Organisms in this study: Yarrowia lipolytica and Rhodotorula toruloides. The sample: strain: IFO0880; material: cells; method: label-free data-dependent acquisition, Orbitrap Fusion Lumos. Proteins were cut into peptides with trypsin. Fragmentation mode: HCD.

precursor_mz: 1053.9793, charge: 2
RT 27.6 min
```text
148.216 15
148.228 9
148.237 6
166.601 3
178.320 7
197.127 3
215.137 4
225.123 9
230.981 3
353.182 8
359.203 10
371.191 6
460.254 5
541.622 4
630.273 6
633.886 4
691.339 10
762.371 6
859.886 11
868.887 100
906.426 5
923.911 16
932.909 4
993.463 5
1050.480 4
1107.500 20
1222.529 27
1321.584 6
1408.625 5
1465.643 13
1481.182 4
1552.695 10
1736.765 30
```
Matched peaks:
| m/z | ion |
|---|---|
| 359.20 | y3 |
| 460.25 | y4 |
| 691.34 | y7 |
| 762.37 | y8 |
| 906.43 | y10 |
| 993.46 | y11 |
| 1050.48 | y12 |
| 1107.50 | y13 |
| 1222.53 | y14 |
| 1321.58 | y15 |
| 1408.63 | y16 |
| 1465.64 | y17 |
| 1552.70 | y18 |
| 1736.77 | y20 |
| 868.89 | y20 2+ |
| 932.91 | y21 2+ |
| 371.19 | b3 |
| 859.89 | y20-H2O 2+ |
| 923.91 | y21-H2O 2+ |
| 225.12 | b2-H2O |
| 353.18 | b3-H2O |
| 215.14 | a2 |
Peptide call: ELQPSSGSVDGGSGSAGSSTPSR
Chance of being right: 0.99
Modifications: none
Calculated mass: 2105.9461 Da
Cleavages seen: 15 of 22
Organism: Rhodotorula toruloides